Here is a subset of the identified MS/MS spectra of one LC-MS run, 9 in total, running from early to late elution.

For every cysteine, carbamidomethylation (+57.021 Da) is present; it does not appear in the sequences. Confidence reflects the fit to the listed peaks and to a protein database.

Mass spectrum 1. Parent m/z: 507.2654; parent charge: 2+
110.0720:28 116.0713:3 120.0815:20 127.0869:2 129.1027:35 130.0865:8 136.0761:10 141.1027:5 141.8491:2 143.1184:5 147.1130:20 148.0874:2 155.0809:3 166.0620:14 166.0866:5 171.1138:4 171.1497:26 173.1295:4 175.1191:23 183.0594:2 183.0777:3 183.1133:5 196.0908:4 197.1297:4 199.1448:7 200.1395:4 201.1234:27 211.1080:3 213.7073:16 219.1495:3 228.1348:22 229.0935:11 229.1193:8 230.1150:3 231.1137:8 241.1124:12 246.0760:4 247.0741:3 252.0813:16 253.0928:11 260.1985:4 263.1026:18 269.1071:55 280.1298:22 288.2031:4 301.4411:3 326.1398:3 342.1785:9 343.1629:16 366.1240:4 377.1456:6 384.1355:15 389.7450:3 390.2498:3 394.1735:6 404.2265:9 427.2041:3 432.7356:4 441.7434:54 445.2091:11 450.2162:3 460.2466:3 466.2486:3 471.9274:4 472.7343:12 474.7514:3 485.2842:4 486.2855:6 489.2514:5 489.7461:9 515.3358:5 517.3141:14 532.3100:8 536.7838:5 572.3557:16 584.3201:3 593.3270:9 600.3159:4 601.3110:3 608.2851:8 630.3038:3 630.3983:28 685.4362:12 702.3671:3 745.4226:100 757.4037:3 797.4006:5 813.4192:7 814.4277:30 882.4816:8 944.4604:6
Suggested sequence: MHDILTQR - 0.99
Peaks accounted for: y1 = 175.1191; y3 = 404.2265; y4 = 517.3141; y5 = 630.3983; y6 = 745.4226; y7 = 882.4816; y7²⁺ = 441.7434; b2 = 269.1071; b3 = 384.1355; y7-H2O²⁺ = 432.7356; b3-H2O = 366.1240; a2 = 241.1124; immonium H = 110.0720

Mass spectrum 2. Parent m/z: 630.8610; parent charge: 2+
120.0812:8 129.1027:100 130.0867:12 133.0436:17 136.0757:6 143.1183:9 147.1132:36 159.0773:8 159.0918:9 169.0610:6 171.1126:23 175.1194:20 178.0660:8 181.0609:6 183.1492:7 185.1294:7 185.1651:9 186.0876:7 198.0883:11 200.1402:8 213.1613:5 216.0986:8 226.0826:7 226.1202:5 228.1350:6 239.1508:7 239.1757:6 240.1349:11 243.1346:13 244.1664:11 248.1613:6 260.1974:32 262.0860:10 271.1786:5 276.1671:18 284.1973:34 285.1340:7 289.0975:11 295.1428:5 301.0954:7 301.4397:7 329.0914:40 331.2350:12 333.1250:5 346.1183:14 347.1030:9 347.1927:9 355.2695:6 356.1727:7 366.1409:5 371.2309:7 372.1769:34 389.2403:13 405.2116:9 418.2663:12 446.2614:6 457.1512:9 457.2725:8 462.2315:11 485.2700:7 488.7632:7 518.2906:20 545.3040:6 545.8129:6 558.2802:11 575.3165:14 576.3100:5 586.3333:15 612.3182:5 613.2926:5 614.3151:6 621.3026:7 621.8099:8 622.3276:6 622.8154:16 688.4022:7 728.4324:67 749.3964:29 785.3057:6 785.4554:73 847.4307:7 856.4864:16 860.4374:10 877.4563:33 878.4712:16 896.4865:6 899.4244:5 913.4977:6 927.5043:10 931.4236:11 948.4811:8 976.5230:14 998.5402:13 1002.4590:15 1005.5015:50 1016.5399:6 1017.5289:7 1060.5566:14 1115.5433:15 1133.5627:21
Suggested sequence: VALVQYGERPK via the M+1 peak - 0.98
Peaks accounted for: y1 = 147.1132; y2 = 244.1664; y5 = 586.3333; y6 = 749.3964; y7 = 877.4563; y8 = 976.5230; y8²⁺ = 488.7632; y9²⁺ = 545.3040; b2 = 171.1126; b3 = 284.1973; b9 = 1016.5399; y1-H2O = 129.1027; y1-NH3 = 130.0867; b9-H2O = 998.5402; a2 = 143.1183; immonium Y = 136.0757

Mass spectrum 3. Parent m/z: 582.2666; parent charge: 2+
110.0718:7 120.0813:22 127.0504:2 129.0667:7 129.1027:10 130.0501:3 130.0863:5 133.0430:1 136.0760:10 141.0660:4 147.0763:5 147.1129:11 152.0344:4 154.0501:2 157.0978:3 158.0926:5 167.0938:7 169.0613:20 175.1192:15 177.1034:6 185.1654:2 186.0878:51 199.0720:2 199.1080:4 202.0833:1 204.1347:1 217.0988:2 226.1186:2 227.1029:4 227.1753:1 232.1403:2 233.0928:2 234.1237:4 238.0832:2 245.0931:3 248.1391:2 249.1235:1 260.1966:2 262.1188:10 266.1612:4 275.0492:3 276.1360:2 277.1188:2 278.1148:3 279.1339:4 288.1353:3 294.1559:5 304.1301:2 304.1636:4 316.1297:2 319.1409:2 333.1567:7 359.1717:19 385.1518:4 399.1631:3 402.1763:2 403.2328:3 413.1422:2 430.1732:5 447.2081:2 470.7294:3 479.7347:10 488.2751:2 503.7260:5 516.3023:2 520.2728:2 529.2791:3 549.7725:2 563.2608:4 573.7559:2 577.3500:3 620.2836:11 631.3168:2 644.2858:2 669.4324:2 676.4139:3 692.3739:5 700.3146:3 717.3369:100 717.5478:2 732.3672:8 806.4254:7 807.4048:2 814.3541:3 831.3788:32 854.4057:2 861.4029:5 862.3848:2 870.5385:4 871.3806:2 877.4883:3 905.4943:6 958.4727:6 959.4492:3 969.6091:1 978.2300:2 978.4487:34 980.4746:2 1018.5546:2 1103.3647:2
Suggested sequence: GQFNPGCVER - 0.99
Peaks accounted for: y1 = 175.1192; y2 = 304.1636; y3 = 403.2328; y4 = 563.2608; y5 = 620.2836; y6 = 717.3369; y6²⁺ = 359.1717; y7 = 831.3788; y8 = 978.4487; b2 = 186.0878; b3 = 333.1567; y6-NH3 = 700.3146; y7-NH3 = 814.3541; b2-NH3 = 169.0613; b3-NH3 = 316.1297; b4-NH3 = 430.1732; a2 = 158.0926; precursor-NH3²⁺ = 573.7559; internal-FN-CO = 234.1237; internal-QF-CO = 248.1391; internal-FN = 262.1188; internal-QF = 276.1360; immonium F = 120.0813; immonium C(cam) = 133.0430

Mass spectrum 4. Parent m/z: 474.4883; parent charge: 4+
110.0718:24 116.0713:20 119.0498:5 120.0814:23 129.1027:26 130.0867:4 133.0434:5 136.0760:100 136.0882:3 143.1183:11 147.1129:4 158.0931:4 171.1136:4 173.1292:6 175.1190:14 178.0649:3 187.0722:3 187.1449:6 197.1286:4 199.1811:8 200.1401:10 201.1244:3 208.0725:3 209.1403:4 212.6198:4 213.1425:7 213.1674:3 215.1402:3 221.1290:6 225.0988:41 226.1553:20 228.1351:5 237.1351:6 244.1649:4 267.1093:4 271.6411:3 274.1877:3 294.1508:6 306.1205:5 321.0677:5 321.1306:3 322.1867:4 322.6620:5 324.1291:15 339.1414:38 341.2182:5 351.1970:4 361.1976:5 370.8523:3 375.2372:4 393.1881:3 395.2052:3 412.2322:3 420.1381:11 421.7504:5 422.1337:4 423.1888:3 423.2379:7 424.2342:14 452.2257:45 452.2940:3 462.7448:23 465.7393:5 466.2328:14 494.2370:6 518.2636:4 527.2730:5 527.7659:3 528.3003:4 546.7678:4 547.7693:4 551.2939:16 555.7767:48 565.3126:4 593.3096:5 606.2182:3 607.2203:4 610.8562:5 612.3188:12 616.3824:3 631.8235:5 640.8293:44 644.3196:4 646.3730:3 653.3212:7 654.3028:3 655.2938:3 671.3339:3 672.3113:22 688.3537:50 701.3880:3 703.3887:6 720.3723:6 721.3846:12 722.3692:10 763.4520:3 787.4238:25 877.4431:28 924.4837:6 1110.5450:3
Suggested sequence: SHNIYGLGEHVHQTFR - 0.99
Peaks accounted for: y1 = 175.1190; y2 = 322.1867; y3 = 423.2379; y4 = 551.2939; y5 = 688.3537; y6 = 787.4238; y7 = 924.4837; y7²⁺ = 462.7448; y9 = 1110.5450; y9²⁺ = 555.7767; y9³⁺ = 370.8523; y10²⁺ = 612.3188; y11²⁺ = 640.8293; b2 = 225.0988; b3 = 339.1414; b4 = 452.2257; b6 = 672.3113; y1-NH3 = 158.0931; y5-NH3 = 671.3339; y8-H2O²⁺ = 518.2636; y9-H2O²⁺ = 546.7678; y11-H2O²⁺ = 631.8235; b3-H2O = 321.1306; b6-H2O = 654.3028; a4 = 424.2342; a6 = 644.3196; internal-GL-CO = 143.1183; internal-GL = 171.1136; internal-GE = 187.0722; internal-NI-CO = 200.1401; internal-HV-CO = 209.1403; internal-NI = 228.1351; internal-HV = 237.1351; internal-EH = 267.1093; internal-GEH-H2O = 306.1205; internal-GEH = 324.1291; immonium H = 110.0718; immonium F = 120.0814; immonium Y = 136.0760

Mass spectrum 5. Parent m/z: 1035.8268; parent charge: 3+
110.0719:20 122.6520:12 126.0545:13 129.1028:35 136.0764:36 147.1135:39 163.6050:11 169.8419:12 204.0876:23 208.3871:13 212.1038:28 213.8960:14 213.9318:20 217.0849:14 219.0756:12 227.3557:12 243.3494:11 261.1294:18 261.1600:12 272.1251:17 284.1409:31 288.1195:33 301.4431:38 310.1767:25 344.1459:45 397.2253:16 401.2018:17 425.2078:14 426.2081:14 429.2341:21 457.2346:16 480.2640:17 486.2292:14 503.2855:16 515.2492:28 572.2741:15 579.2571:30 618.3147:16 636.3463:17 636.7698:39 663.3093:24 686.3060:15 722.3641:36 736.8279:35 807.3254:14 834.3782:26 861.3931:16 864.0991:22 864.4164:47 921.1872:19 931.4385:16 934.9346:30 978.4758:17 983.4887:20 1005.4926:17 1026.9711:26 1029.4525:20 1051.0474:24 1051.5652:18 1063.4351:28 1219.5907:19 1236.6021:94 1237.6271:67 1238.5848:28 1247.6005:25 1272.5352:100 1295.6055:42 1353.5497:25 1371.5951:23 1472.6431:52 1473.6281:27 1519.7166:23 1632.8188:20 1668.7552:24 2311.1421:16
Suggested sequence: TDALNPPHQYVPWITVN[Deamidated]GEHTDDLQDK via the M+1 peak - 0.90
Peaks accounted for: y1 = 147.1135; y4 = 503.2855; y5 = 618.3147; y7 = 834.3782; y8²⁺ = 486.2292; y10²⁺ = 579.2571; y11 = 1272.5352; y11²⁺ = 636.7698; y12 = 1371.5951; y12²⁺ = 686.3060; y13 = 1472.6431; y13²⁺ = 736.8279; y16²⁺ = 934.9346; y22²⁺ = 1295.6055; b2 = 217.0849; b3 = 288.1195; b4 = 401.2018; b5 = 515.2492; b11 = 1236.6021; b13 = 1519.7166; b14 = 1632.8188; y1-H2O = 129.1028; y21-NH3²⁺ = 1238.5848; b11-NH3 = 1219.5907; internal-NP = 212.1038; internal-VN[Deamidated]G = 272.1251; internal-PW = 284.1409; internal-DDL = 344.1459; internal-PWI = 397.2253; internal-ITVN[Deamidated] = 429.2341; internal-PPHQYV = 722.3641; immonium H = 110.0719; immonium Y = 136.0764

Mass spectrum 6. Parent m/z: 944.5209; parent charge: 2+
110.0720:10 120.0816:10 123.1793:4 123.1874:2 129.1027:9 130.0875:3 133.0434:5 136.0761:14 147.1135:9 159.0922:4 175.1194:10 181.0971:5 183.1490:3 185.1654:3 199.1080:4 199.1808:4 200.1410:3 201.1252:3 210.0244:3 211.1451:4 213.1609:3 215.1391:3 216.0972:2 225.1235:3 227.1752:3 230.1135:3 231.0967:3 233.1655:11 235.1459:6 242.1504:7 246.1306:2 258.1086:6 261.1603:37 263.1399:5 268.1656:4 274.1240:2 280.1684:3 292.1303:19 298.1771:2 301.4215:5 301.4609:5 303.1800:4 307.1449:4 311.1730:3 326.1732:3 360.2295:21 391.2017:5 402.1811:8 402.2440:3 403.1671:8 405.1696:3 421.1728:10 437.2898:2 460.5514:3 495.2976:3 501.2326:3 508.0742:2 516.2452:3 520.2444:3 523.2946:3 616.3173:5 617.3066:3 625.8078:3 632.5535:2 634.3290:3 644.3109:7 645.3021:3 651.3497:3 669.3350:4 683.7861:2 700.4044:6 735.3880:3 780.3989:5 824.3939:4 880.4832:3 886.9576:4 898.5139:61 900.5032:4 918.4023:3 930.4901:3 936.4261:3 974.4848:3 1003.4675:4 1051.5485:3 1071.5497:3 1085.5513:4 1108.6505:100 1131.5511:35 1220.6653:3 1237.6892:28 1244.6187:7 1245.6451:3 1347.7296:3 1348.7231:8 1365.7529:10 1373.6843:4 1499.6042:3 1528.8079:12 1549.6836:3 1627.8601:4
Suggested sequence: FLVYQEPIPTGQLVQR - 0.99
Peaks accounted for: y1 = 175.1194; y2 = 303.1800; y3 = 402.2440; y6 = 700.4044; y8 = 898.5139; y10 = 1108.6505; y11 = 1237.6892; y12 = 1365.7529; y13 = 1528.8079; y14 = 1627.8601; b2 = 261.1603; b3 = 360.2295; b4 = 523.2946; b5 = 651.3497; b6 = 780.3989; b11 = 1245.6451; b12 = 1373.6843; y8-H2O = 880.4832; y11-NH3 = 1220.6653; y12-H2O = 1347.7296; y12-NH3 = 1348.7231; b5-NH3 = 634.3290; a2 = 233.1655; a4 = 495.2976; internal-PT-H2O = 181.0971; internal-PI-CO = 183.1490; internal-LV-CO = 185.1654; internal-PT = 199.1080; internal-PI = 211.1451; internal-LV = 213.1609; internal-QE-CO = 230.1135; internal-VY-CO = 235.1459; internal-QL = 242.1504; internal-QE = 258.1086; internal-VY = 263.1399; internal-YQ = 292.1303; internal-VYQ = 391.2017; internal-YQE = 421.1728; internal-VYQE = 520.2444; immonium F = 120.0816; immonium Y = 136.0761

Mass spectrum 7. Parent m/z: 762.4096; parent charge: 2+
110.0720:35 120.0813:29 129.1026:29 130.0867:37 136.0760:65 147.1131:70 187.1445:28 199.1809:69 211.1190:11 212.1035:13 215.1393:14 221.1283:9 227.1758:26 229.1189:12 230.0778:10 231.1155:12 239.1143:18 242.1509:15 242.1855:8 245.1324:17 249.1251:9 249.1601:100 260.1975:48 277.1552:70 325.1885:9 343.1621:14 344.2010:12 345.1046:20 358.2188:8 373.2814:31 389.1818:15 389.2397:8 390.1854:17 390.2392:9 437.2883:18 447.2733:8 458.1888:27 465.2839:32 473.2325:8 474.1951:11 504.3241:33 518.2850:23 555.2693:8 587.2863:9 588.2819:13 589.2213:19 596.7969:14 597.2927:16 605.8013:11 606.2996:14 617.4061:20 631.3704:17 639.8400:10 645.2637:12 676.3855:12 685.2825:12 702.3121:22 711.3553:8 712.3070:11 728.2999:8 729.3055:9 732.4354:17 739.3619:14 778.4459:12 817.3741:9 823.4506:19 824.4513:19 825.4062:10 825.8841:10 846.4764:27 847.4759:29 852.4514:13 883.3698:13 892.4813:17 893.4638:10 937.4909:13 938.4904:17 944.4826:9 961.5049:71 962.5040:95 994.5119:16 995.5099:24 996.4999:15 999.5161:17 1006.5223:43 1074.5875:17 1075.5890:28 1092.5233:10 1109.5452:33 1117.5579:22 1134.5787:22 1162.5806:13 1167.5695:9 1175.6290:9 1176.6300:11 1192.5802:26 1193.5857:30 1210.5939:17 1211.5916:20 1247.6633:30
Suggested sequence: LYLQNNFIEEIK - 0.99
Peaks accounted for: y1 = 147.1131; y2 = 260.1975; y3 = 389.2397; y4 = 518.2850; y5 = 631.3704; y6 = 778.4459; y7 = 892.4813; y9 = 1134.5787; y10 = 1247.6633; b2 = 277.1552; b3 = 390.2392; b7 = 893.4638; y1-H2O = 129.1026; y1-NH3 = 130.0867; y2-H2O = 242.1855; b9-H2O = 1117.5579; a2 = 249.1601; immonium F = 120.0813; immonium Y = 136.0760

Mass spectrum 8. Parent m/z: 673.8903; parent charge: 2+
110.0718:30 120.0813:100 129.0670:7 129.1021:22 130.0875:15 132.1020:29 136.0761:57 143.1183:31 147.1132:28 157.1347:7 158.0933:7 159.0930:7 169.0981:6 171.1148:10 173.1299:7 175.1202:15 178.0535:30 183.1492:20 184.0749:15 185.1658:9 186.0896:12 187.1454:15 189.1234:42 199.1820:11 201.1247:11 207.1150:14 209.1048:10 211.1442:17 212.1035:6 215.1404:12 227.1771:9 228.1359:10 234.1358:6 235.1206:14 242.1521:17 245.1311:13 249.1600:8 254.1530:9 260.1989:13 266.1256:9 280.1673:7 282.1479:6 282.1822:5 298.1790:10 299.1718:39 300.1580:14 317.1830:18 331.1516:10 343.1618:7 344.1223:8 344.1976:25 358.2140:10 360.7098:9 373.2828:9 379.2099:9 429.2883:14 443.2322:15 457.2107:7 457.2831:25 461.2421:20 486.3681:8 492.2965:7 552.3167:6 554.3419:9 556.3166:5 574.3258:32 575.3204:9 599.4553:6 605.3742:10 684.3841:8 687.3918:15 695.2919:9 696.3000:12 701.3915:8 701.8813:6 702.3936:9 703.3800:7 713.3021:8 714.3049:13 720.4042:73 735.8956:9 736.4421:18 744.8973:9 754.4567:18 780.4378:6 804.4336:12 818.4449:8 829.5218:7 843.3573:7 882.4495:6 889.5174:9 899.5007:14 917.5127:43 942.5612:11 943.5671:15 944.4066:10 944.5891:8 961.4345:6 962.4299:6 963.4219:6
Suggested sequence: LPFVPLSYIQGL - 0.99
Peaks accounted for: y1 = 132.1020; y2 = 189.1234; y3 = 317.1830; b2 = 211.1442; b3 = 358.2140; b4 = 457.2831; b5 = 554.3419; b7 = 754.4567; b8 = 917.5127; y2-H2O = 171.1148; y3-H2O = 299.1718; y3-NH3 = 300.1580; b7-H2O = 736.4421; b8-H2O = 899.5007; a2 = 183.1492; a4 = 429.2883; a8 = 889.5174; internal-PLS-H2O = 280.1673; internal-PLS = 298.1790; internal-PFV = 344.1976; internal-PLSY = 461.2421; internal-PLSYI = 574.3258; immonium F = 120.0813; immonium Y = 136.0761

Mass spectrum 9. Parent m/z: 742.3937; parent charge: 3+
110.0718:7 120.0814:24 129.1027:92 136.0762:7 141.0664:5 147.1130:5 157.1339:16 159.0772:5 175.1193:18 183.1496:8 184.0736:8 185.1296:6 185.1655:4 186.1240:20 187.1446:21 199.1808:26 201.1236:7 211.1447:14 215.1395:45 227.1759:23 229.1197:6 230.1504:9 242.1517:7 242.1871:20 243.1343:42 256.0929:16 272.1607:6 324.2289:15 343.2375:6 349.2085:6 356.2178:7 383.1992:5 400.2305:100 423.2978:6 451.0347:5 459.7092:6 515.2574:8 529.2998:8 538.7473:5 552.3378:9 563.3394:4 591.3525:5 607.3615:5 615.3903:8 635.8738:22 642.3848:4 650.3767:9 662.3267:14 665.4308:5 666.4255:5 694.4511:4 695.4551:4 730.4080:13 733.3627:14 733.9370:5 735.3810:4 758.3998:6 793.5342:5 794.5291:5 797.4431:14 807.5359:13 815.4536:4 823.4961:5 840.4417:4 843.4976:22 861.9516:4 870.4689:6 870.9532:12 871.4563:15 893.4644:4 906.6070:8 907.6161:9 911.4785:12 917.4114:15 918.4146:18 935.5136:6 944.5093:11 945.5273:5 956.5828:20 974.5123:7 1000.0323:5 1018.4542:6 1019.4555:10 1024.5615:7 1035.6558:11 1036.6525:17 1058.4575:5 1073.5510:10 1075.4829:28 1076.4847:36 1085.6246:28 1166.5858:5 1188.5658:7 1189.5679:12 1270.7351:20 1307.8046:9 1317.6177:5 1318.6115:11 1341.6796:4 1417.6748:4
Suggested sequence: AIGGLHFSQLQEFFSTITTK - 0.90
Peaks accounted for: y1 = 147.1130; y3 = 349.2085; y5 = 563.3394; y6 = 650.3767; y7 = 797.4431; y8 = 944.5093; y9 = 1073.5510; b2 = 185.1296; b3 = 242.1517; b9 = 911.4785; b10 = 1024.5615; y1-H2O = 129.1027; y2-H2O = 230.1504; b8-H2O²⁺ = 383.1992; b9-H2O = 893.4644; a2 = 157.1339; immonium H = 110.0718; immonium F = 120.0814

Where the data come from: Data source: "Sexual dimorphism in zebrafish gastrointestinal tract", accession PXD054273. Derived from Danio rerio. Recorded for this sample: material: gastrointestinal tract. The peptides result from digestion with trypsin. Spectra were recorded on Q Exactive HF using HCD fragmentation.